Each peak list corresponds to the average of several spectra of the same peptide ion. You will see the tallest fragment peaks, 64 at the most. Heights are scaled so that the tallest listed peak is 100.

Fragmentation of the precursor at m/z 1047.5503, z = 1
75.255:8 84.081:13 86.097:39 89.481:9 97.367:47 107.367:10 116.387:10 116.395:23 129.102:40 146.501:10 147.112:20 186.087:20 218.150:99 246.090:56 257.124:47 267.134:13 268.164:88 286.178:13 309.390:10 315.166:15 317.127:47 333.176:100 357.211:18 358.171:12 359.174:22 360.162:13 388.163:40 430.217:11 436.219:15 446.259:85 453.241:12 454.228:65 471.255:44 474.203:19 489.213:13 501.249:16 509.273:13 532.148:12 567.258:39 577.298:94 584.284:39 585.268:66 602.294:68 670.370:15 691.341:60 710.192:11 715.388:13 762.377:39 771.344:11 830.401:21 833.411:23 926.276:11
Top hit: LTAANMLDAK
Certainty: 99%
Modifications: none | Molecular formula: C44H78N12O15S | Monoisotopic mass: 1046.5430 Da | Bond coverage: 8 of 9 | Source protein: Anaerobic glycerol-3-phosphate dehydrogenase subunit A (glpA, P0A9C0) | Location: 153-162 | Protein's organism: Escherichia coli | Residues the ladder does not order: L1-T2
What each peak is:
147.112 y1
218.150 y2
333.176 y3
446.259 y4
577.298 y5
691.341 y6
762.377 y7
833.411 y8
286.178 b3
357.211 b4
471.255 b5
602.294 b6
715.388 b7
830.401 b8
129.102 y1-H2O
315.166 y3-H2O
453.241 b5-H2O
454.228 b5-NH3
584.284 b6-H2O
585.268 b6-NH3
186.087 internal-AN
246.090 internal-NM
257.124 internal-AAN
317.127 internal-ANM
358.171 internal-TAAN
359.174 internal-NML
360.162 internal-MLD
388.163 internal-AANM
430.217 internal-ANML
474.203 internal-NMLD
84.081 K-NH3 immonium
86.097 L/I immonium

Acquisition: This sample is of Escherichia coli origin. Fragmentation: HCD.